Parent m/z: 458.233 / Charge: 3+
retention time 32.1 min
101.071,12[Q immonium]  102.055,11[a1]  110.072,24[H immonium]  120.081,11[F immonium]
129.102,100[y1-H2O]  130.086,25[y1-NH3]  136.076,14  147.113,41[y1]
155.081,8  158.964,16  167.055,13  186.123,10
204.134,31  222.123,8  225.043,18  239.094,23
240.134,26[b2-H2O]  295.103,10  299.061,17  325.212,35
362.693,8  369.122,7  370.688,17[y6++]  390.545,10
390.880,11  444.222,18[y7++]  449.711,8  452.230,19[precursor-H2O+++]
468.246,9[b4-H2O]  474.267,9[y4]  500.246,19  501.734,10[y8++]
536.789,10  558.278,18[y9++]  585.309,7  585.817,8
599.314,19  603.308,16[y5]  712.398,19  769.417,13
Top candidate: EKLDFHEAQQK [very strong]
Mods: none | Chemical formula: C60H93N17O20 | Bond coverage: 7 of 10 | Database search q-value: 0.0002 | Protein match: Zinc finger protein 638 (ZNF638, Q14966) | Location: 85-95 | Order taken from the database: E1-K2, A8-Q10
Further peaks fit a co-eluting peptide: RVEDVLGK (2+, m/z 458.27): y2 204.13, b4 500.25, b5 599.31, b6 712.40, b7 769.42

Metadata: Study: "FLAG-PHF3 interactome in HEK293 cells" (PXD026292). Species: Homo sapiens. The study identifies PHF3 as a reader of the phosphorylated RNA polymerase II C-terminal domain and a regulator of transcription and mRNA stability. This dataset maps the PHF3 interactome: FLAG-tagged PHF3 was transiently expressed in HEK293T cells and immunoprecipitated with anti-FLAG beads, with empty-vector immunoprecipitations as controls, across several independent experiments. Conditions of this sample: strain: HEK293T; material: cells (anti-FLAG immunoprecipitate); time: 48 h after transfection; extract: glycine eluate, trypsin digest. Digestion was done with trypsin. Instrument: Q Exactive; fragmentation: HCD.